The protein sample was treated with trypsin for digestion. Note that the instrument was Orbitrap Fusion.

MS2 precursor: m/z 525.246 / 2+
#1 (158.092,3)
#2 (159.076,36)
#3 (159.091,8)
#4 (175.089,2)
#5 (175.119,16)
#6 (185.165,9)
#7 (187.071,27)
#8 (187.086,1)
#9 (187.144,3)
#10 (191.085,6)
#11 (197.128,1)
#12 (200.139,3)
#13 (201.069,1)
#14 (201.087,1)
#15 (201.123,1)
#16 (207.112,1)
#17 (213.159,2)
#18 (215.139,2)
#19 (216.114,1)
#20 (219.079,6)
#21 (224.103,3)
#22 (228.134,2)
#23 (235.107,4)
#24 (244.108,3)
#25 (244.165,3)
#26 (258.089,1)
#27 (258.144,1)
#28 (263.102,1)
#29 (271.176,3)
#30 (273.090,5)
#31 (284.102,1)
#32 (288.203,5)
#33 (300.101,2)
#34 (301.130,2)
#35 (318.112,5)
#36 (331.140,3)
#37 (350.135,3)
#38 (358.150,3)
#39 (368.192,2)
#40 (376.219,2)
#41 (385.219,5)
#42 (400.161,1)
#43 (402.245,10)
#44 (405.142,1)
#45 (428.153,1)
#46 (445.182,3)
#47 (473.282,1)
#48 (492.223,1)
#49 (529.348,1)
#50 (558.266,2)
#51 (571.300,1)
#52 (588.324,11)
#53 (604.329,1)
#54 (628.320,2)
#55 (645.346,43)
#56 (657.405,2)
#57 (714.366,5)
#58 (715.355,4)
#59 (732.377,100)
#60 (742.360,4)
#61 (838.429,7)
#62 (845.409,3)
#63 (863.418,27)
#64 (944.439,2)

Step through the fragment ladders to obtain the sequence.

The 2+ precursor ion, m/z 525.246, has neutral mass 1048.477 Da.

y series | from C-terminus | start H2O + H+ (19.018):
y1 175.119: +156.101 = R
y2 288.203: +113.084 = L/I
y3 402.245: +114.042 = N
y4 588.324: +186.079 = W
y5 645.346: +57.022 = G
y6 732.377: +87.031 = S
y7 863.418: +131.041 = M
Last y -> MH+ (whole peptide): 186.07 = a gap that could be W, or A + D, or E + G

The b series goes from the N-terminus, and its starting value is a proton (1.007):
b? 187.071: +186.064 = a gap that could be W, or A + D, or E + G
b? 318.112: +131.041 = M
b? 405.142: +87.030 = S

Sequence with mass gaps: [186.064]MSGWNLR. L is written for L/I.

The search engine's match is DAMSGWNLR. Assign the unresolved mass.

186.064: DA, 186.064 by calculation
Its calculated mass is 1048.476 Da, and the precursor gives 1048.477.

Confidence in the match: firm, 99%
Identified fragments: 175.119 is y1 | 288.203 is y2 | 402.245 is y3 | 588.324 is y4 | 645.346 is y5 | 732.377 is y6 | 863.418 is y7 | 187.071 is b2 | 318.112 is b3 | 405.142 is b4 | 158.092 is y1-NH3 | 271.176 is y2-NH3 | 385.219 is y3-NH3 | 571.300 is y4-NH3 | 628.320 is y5-NH3 | 714.366 is y6-H2O | 715.355 is y6-NH3 | 845.409 is y7-H2O | 300.101 is b3-H2O | 159.076 is a2 | 191.085 is internal-MS-CO | 200.139 is internal-NL-CO | 201.069 is internal-MS-H2O | 216.114 is internal-GW-CO | 219.079 is internal-MS | 228.134 is internal-NL | 244.108 is internal-GW | 301.130 is internal-WN | 331.140 is internal-SGW | 358.150 is internal-GWN | 445.182 is internal-SGWN | 159.091 is W immonium